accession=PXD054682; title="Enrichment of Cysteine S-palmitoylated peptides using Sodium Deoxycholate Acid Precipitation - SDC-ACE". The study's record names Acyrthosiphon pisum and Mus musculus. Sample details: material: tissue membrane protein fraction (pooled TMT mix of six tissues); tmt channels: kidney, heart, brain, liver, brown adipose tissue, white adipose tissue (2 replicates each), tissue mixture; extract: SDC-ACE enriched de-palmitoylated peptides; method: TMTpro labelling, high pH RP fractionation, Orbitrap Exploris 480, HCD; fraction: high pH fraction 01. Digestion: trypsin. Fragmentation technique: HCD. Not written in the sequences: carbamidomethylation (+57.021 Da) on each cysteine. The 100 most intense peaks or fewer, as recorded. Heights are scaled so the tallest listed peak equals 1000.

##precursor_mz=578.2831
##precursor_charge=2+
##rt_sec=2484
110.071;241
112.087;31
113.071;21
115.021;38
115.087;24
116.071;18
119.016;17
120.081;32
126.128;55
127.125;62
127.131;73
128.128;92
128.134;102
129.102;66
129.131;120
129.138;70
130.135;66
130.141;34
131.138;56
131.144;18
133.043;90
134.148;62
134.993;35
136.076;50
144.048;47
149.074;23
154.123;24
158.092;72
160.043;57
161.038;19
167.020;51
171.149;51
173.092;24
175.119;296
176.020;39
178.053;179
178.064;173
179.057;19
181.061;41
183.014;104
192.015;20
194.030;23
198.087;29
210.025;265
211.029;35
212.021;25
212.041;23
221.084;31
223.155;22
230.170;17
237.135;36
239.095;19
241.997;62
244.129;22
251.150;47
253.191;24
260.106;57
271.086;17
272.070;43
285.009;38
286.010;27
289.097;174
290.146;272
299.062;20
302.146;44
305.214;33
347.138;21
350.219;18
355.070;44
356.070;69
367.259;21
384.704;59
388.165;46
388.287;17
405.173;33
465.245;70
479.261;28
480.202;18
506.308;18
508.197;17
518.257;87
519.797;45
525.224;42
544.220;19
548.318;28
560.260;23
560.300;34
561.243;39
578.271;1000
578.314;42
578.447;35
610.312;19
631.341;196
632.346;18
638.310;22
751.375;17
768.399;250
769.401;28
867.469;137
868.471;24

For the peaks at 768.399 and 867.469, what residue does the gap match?
Measured gap 99.070 versus residue mass 99.068: a match to valine (V).

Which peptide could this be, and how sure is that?
1. CQVHLLDDR, very high

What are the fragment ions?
{"110.071": "imm. H", "112.087": "imm. R-17", "133.043": "a1", "158.092": "y1-17", "175.119": "y1", "271.086": "b2-18", "272.070": "b2-17", "289.097": "b2", "290.146": "y2", "350.219": "int. VHL", "384.704": "y6(2+)", "388.165": "b3", "405.173": "y3", "479.261": "int. HLLD", "508.197": "b4-17", "518.257": "y4", "525.224": "b4", "610.312": "a5", "631.341": "y5", "632.346": "y5 isotope", "638.310": "b5", "751.375": "y6-17", "768.399": "y6", "769.401": "y6 isotope", "867.469": "y7", "868.471": "y7 isotope"}

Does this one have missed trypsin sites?
Count: 0.